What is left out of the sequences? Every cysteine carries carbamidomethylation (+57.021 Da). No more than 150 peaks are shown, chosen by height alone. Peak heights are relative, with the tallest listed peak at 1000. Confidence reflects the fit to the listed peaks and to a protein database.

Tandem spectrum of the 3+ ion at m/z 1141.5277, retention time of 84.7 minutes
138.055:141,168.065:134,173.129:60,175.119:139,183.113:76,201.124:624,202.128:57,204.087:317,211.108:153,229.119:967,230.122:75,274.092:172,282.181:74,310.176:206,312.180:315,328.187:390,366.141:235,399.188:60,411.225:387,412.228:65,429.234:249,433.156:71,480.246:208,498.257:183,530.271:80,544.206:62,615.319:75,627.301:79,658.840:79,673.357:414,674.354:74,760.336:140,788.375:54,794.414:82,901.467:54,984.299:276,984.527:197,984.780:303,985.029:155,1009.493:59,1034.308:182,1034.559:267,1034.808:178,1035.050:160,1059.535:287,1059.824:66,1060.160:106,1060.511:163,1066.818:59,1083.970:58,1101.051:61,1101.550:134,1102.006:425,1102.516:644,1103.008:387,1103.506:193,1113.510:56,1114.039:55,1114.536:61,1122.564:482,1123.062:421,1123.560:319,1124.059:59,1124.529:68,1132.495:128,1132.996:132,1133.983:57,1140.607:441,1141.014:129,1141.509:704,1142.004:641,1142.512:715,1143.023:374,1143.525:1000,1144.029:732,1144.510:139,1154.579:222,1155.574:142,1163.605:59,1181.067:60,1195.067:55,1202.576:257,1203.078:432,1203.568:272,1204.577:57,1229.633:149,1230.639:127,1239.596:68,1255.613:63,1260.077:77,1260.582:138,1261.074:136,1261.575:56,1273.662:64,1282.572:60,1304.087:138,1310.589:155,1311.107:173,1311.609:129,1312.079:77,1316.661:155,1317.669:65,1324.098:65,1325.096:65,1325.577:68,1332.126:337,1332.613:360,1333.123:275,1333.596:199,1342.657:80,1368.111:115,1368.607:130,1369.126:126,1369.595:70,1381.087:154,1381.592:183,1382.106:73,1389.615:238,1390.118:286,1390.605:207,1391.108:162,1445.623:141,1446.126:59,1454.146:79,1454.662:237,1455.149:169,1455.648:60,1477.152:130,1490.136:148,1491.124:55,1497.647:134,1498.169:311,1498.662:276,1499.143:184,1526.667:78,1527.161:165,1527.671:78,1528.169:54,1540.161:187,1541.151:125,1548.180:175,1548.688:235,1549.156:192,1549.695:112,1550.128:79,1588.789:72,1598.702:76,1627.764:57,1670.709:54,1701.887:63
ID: EVVTSEDGSDCPEAMDLGTLSGIGTLDGFR[Deamidated]HR
Confidence in the match: 0.85
Lower-ranked matches: anything else - 0.15
PTMs: citrullination on R30 | Calculated mass: 3421.5402 Da | Precursor error: +6.1 ppm | Matched intensity: 37% | Cleavages seen: 19 of 31 | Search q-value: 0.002 | Neutral mass: 3421.561 Da | Residues the ladder does not order: E1-V2, G8-S9, P12-E13, A14-L17, G18-L20, G22-I23, G24-T25, G28-R30
Fragment assignments:
175.119 y1
201.124 a2
202.128 a2 isotope
211.108 b2-H2O
229.119 b2
230.122 b2 isotope
310.176 b3-H2O
312.180 y2
328.187 b3
411.225 b4-H2O
412.228 b4-H2O isotope
429.234 b4
433.156 int(TSED)
498.257 b5-H2O
530.271 y9^2+
544.206 int(PEAMD)
615.319 y11^2+
627.301 b6-H2O
658.840 y12^2+
673.357 y5
674.354 y5 isotope
760.336 b7
788.375 y6
794.414 y15^2+
901.467 y7
1009.493 y19^2+
1059.535 y9
1114.039 y21-NH3^2+
1114.536 y21-NH3^2+ isotope
1122.564 y21^2+
1123.062 y21^2+ isotope
1123.560 y21^2+ 2nd isotope
1124.059 y21^2+ 3rd isotope
1202.576 y22^2+
1203.078 y22^2+ isotope
1229.633 y11
1230.639 y11 isotope
1260.077 y23^2+
1260.582 y23^2+ isotope
1261.074 y23^2+ 2nd isotope
1261.575 y23^2+ 3rd isotope
1316.661 y12
1317.669 y12 isotope
1332.126 y25^2+
1381.087 y26-NH3^2+
1381.592 y26-NH3^2+ isotope
1389.615 y26^2+
1390.118 y26^2+ isotope
1445.623 y27-NH3^2+
1446.126 y27-NH3^2+ isotope
1454.146 y27^2+
1497.647 y28^2+
1548.180 y29^2+
1548.688 y29^2+ isotope

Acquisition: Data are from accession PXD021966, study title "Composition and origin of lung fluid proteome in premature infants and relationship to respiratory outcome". Sample: Homo sapiens. Experimental condition: material: tracheal aspirate; clinical group: intubated premature infant with lung injury. Digested with trypsin. Fragmentation: HCD; instrument: Q Exactive.